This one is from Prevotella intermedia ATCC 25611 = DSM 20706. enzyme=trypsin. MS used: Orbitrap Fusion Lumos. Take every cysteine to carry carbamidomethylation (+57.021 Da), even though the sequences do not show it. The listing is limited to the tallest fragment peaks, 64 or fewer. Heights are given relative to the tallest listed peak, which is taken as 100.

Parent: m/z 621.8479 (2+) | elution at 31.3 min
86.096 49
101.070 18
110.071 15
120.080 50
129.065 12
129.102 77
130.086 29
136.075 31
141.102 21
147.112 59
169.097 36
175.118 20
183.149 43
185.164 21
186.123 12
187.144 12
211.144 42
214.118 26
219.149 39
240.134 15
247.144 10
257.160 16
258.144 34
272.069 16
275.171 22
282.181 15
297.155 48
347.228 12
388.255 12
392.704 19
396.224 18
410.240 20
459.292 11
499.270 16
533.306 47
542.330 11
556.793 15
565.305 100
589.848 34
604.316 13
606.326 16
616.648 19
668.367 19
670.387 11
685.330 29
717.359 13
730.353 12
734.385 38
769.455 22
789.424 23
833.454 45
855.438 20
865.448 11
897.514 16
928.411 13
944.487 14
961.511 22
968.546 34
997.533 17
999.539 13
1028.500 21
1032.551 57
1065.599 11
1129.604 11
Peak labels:
Imm-L/I: 86.096
Imm-Q: 101.070
y1-H2O: 129.102
y1-NH3: 130.086
PA-CO internal: 141.102
y1: 147.112
PA internal: 169.097
a2: 183.149
b2: 211.144
y2-H2O: 257.160
y2-NH3: 258.144
y2: 275.171
b3: 282.181
PAQ internal: 297.155
y3: 388.255
PAQV internal: 396.224
b4: 410.240
y4: 459.292
y10-CH4SO 2+: 533.306
y5-CH4SO: 542.330
y10-NH3 2+: 556.793
y10 2+: 565.305
precursor-CH4SO 2+: 589.848
y5: 606.326
y6-CH4SO: 670.387
y6-NH3: 717.359
y6: 734.385
y7-CH4SO: 769.455
y7: 833.454
b8: 855.438
y8-CH4SO: 897.514
y8-NH3: 944.487
y8: 961.511
y9-CH4SO: 968.546
y9: 1032.551
y10-CH4SO: 1065.599
y10: 1129.604
First choice: LPAQVQM[+15.9949]ALQK
How sure: very strong
Runners-up: none close
PTMs: oxidation on M7 | Precursor mass error: +0.8 ppm | Intensity explained: 68% | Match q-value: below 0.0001